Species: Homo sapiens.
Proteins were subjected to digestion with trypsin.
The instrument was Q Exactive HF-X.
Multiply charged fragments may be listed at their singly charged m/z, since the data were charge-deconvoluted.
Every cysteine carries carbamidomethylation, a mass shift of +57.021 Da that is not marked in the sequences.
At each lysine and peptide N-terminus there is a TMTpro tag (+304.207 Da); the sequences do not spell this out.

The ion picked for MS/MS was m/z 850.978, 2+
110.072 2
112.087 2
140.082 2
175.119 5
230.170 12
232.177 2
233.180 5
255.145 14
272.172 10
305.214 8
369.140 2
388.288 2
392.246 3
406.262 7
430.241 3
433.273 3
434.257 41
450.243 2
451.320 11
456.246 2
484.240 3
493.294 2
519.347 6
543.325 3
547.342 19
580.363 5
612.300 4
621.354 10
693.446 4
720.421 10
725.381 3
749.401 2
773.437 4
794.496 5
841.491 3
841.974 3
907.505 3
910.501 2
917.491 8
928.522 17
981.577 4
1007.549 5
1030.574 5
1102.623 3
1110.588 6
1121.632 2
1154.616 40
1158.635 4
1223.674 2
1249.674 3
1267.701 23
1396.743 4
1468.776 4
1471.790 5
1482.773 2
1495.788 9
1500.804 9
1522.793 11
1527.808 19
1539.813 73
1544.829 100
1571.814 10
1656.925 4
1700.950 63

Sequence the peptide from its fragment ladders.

A neutral mass of 1699.941 Da follows from the precursor at m/z 850.978 with charge 2+.

Reading from the C-terminal end, the y series starts at water plus a proton (19.018):
y1 175.119: +156.101 = R
y2 272.172: +97.053 = P
y4 430.241: +158.069 = a gap consistent with A + S, or G + T
y5 543.325: +113.084 = L/I
y 841.491: +298.166 = a gap of unknown composition
y 928.522: +87.031 = S
y 1154.616: +226.094 = a gap consistent with E + P
y 1267.701: +113.085 = L/I
Remaining mass between the last y ion and MH+: 433.25 = E with the terminal +304.21

We read the b series from the N-terminus, starting from a proton (1.007):
b1 434.257: +433.250 = E with the terminal +304.21
b2 547.342: +113.085 = L/I
b4 773.437: +226.095 = a gap consistent with E + P
b6 917.491: +144.054 = a gap consistent with G + S
b7 1030.574: +113.083 = L/I
b8 1158.635: +128.061 = Q

Across the two ladders, b 917.491 to the complement of y 841.491: 57.03 = G

Partial sequence: EL{226.095}SGLQL{158.069}PR. L stands for leucine or isoleucine, which have the same mass.

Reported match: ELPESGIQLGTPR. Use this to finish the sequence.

Gap 226.095 -> PE (226.095)
Gap 158.069 -> GT (158.069)
Total: 1699.943 Da calculated, 1699.941 Da from the precursor.

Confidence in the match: 99%
Peak annotations:
imm R-NH3 112.087
y1 175.119
y2-NH3 255.145
y2 272.172
intact tag 305.214
a1 406.262
y4 430.241
b1 434.257
internal PESGI 484.240
a2 519.347
y5 543.325
b2 547.342
internal PESGIQ 612.300
b4 773.437
y8 841.491
prec-H2O++ 841.974
b6 917.491
y9 928.522
b7 1030.574
y11 1154.616
b8 1158.635
y12 1267.701
prec 1700.950